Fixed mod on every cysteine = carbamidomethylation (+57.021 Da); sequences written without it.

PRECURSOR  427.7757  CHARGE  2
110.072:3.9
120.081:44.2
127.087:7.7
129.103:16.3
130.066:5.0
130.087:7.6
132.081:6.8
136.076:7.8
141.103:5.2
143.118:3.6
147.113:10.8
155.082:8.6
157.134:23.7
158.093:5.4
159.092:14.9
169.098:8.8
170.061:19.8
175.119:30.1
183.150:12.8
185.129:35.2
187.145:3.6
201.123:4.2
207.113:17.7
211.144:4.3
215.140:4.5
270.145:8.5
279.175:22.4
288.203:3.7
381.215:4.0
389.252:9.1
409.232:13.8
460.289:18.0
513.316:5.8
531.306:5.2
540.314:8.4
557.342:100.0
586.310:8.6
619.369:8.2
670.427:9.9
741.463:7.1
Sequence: LAIPATLR, 99%
Mods: none
Elemental formula: C39H71N11O10
Monoisotopic mass: 853.5385 Da
Mass error: -2.0 ppm
Explained intensity: 59%
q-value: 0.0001
Protein: ATP-dependent RNA helicase dbp-8 (dbp-8, Q7RYZ7)
Protein positions: 417-424
Taxon: Neurospora crassa
Observed mass: 853.537 Da
Assigned peaks: y1 175.119, y2 288.203, y3 389.252, y4 460.289, y5 557.342, y5++ 279.175, y6 670.427, y7 741.463, b2 185.129, y1-NH3 158.093, y5-NH3 540.314, a2 157.134, internal PA-CO 141.103, internal PA 169.098, internal IP-CO 183.150, internal TL-CO 187.145, internal IP 211.144, internal TL 215.140, internal PAT 270.145

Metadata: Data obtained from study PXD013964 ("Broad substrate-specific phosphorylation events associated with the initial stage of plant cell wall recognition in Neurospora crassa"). Source species: Neurospora crassa. Sample details: strain: FGSC 2489; genotype: wild type; medium: Vogel's salts, pre-grown on 2% sucrose; treatment: cellobiose; dose: 0.5%; time: 2 minute. Proteins were digested with trypsin. The experiment used Q Exactive as its mass spectrometer.